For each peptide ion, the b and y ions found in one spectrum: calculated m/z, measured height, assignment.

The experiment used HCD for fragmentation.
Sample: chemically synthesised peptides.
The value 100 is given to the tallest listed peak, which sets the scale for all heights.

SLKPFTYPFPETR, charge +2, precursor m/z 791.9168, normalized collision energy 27
mz:175.119 intensity:1 ann:y1+
mz:201.123 intensity:3 ann:b2+
mz:276.167 intensity:7 ann:y2+
mz:329.218 intensity:5 ann:b3+
mz:426.271 intensity:2 ann:b4+
mz:502.262 intensity:4 ann:y4+
mz:573.340 intensity:2 ann:b5+
mz:627.811 intensity:11 ann:y10++
mz:649.330 intensity:1 ann:y5+
mz:674.387 intensity:2 ann:b6+
mz:691.859 intensity:28 ann:y11++
mz:746.383 intensity:25 ann:y6+
mz:748.401 intensity:1 ann:y12++
mz:837.451 intensity:5 ann:b7+
mz:909.446 intensity:9 ann:y7+
mz:1010.494 intensity:9 ann:y8+
mz:1081.572 intensity:1 ann:b9+
mz:1157.563 intensity:6 ann:y9+
mz:1254.615 intensity:100 ann:y10+
mz:1307.667 intensity:2 ann:b11+
mz:1382.710 intensity:1 ann:y11+

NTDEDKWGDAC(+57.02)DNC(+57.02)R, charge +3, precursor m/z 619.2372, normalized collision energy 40
mz:175.119 intensity:41 ann:y1+
mz:216.098 intensity:18 ann:b2+
mz:335.150 intensity:16 ann:y2+
mz:449.193 intensity:100 ann:y3+
mz:564.219 intensity:48 ann:y4+
mz:724.250 intensity:43 ann:y5+
mz:795.287 intensity:79 ann:y6+
mz:910.314 intensity:18 ann:y7+
mz:967.336 intensity:86 ann:y8+
mz:1153.415 intensity:58 ann:y9+

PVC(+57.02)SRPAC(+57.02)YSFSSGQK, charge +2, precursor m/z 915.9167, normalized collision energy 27
mz:147.113 intensity:37 ann:y1+
mz:197.128 intensity:41 ann:b2+
mz:275.171 intensity:38 ann:y2+
mz:332.193 intensity:68 ann:y3+
mz:357.159 intensity:34 ann:b3+
mz:419.225 intensity:58 ann:y4+
mz:506.257 intensity:57 ann:y5+
mz:600.292 intensity:76 ann:b5+
mz:653.325 intensity:40 ann:y6+
mz:663.292 intensity:32 ann:b11++
mz:706.808 intensity:44 ann:b12++
mz:740.357 intensity:31 ann:y7+
mz:778.835 intensity:43 ann:b14++
mz:817.856 intensity:54 ann:y14++
mz:842.864 intensity:100 ann:b15++
mz:928.413 intensity:29 ann:b8+
mz:1063.451 intensity:33 ann:y9+
mz:1091.476 intensity:31 ann:b9+
mz:1231.541 intensity:35 ann:y11+
mz:1325.577 intensity:33 ann:b11+
mz:1412.609 intensity:45 ann:b12+
mz:1684.721 intensity:49 ann:b15+

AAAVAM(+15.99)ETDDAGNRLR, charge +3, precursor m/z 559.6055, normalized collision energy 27
mz:143.081 intensity:16 ann:b2+
mz:175.119 intensity:2 ann:y1+
mz:214.119 intensity:24 ann:b3+
mz:313.187 intensity:7 ann:b4+
mz:343.706 intensity:5 ann:y6++
mz:384.224 intensity:2 ann:b5+
mz:401.220 intensity:3 ann:y7++
mz:458.733 intensity:1 ann:y8++
mz:509.257 intensity:7 ann:y9++
mz:531.260 intensity:1 ann:b6+
mz:573.779 intensity:10 ann:y10++
mz:647.296 intensity:25 ann:y11++
mz:660.302 intensity:1 ann:b7+
mz:682.815 intensity:100 ann:y12++
mz:686.406 intensity:3 ann:y6+
mz:732.349 intensity:28 ann:y13++
mz:751.849 intensity:1 ann:b15++
mz:767.868 intensity:35 ann:y14++
mz:801.433 intensity:1 ann:y7+
mz:803.386 intensity:3 ann:y15++
mz:991.404 intensity:1 ann:b10+

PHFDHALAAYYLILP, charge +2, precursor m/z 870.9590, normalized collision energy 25
mz:116.071 intensity:4 ann:y1+
mz:229.155 intensity:10 ann:y2+
mz:235.119 intensity:1 ann:b2+
mz:480.738 intensity:2 ann:b9++
mz:497.214 intensity:1 ann:b4+
mz:562.270 intensity:16 ann:b10++
mz:634.273 intensity:1 ann:b5+
mz:643.801 intensity:58 ann:b11++
mz:700.343 intensity:100 ann:b12++
mz:705.310 intensity:1 ann:b6+
mz:756.885 intensity:46 ann:b13++
mz:813.427 intensity:16 ann:b14++
mz:818.394 intensity:1 ann:b7+
mz:889.432 intensity:2 ann:b8+
mz:960.469 intensity:3 ann:b9+
mz:1123.532 intensity:4 ann:b10+
mz:1286.595 intensity:4 ann:b11+
mz:1399.679 intensity:5 ann:b12+
mz:1512.763 intensity:5 ann:b13+
mz:1625.848 intensity:1 ann:b14+